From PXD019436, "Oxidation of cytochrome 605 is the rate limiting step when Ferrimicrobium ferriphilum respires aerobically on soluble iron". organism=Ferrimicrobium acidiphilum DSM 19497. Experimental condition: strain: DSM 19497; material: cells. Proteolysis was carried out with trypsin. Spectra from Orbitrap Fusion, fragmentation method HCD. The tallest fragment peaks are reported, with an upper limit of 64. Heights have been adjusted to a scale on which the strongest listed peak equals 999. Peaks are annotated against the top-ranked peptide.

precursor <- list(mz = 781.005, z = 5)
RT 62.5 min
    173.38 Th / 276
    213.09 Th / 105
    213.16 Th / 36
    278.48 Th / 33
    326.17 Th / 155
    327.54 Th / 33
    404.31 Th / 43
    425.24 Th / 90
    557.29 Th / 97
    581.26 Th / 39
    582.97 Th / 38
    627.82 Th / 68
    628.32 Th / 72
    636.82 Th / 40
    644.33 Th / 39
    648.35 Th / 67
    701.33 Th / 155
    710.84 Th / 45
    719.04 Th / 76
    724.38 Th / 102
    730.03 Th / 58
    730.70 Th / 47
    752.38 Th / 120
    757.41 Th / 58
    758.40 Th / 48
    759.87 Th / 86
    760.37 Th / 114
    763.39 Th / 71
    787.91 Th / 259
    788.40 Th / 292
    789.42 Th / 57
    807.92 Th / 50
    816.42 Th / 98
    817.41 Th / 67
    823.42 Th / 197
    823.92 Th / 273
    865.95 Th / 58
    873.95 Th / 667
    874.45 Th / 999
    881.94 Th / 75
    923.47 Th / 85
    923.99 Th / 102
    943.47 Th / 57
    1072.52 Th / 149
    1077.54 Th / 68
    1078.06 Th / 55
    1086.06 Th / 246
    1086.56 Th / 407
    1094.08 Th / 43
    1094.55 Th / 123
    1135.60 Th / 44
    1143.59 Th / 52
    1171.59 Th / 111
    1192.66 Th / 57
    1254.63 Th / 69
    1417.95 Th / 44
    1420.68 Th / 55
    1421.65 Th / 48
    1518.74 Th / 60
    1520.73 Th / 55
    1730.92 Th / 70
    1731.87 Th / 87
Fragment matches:
648.35 y5
763.39 y6 +D
752.38 y13++
787.91 y14++ +A
823.42 y15++ +A
873.95 y16++ +T
582.97 y16+++
923.47 y17++ +V
1086.06 y20++ +PDL
724.38 y20+++
1135.60 y21++ +V
1086.56 y30+++
557.29 b6
644.33 b7 +S
757.41 b8 +I
943.47 b10 +AD
1072.52 b11 +E
1171.59 b12 +V
1518.74 b15 +TM(ox)V
1077.54 y20-NH3++
1254.63 b13-H2O
1143.59 a12
213.09 internal-PD
213.16 internal-VI
326.17 internal-PDL
425.24 internal-IVPD
788.40 y14++ M+1
823.92 y15++ M+1
874.45 y16++ M+1
Sequences that fit:
1. TGIN(deam)GLSIADEVTM(ox)VIVPDLVTAATRPDGTIDLAMWK [likely, 80%]
Observed mass: 3899.989 Da